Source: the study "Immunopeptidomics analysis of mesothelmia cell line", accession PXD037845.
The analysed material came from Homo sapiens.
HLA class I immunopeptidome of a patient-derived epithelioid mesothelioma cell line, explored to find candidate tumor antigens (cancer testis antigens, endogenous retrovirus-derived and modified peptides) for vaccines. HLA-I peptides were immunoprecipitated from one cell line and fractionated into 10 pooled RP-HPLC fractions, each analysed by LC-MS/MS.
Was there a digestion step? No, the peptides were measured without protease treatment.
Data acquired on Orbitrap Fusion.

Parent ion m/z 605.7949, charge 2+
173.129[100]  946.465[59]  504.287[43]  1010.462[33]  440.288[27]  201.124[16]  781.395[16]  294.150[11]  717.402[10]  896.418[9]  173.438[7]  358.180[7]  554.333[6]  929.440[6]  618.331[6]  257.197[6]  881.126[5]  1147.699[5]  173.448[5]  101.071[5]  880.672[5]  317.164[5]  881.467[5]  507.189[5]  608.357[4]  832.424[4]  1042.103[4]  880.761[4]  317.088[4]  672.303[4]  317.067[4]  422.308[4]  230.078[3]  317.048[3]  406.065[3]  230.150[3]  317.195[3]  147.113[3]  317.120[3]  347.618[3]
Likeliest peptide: TVNDYNPLM[Oxidation]K
Chance of being right: 0.99
Intensity explained: 77%
Backbone bonds with an ion: 7 of 9
Species: Homo sapiens
Precursor neutral mass: 1209.575 Da
Order taken from the database: T1-V2, P7-L8
Assigned peaks: y1 = 147.113 | a2 = 173.129 | b2 = 201.124 | internal ND = 230.078 | y2-64 = 230.150 | y2 = 294.150 | internal PLM[Oxidation] = 358.180 | y4-64 = 440.288 | y4 = 504.287 | internal NDYN = 507.189 | y5-64 = 554.333 | y5 = 618.331 | y6 = 781.395 | y7-64 = 832.424 | y7 = 896.418 | y8-64 = 946.465 | y8 = 1010.462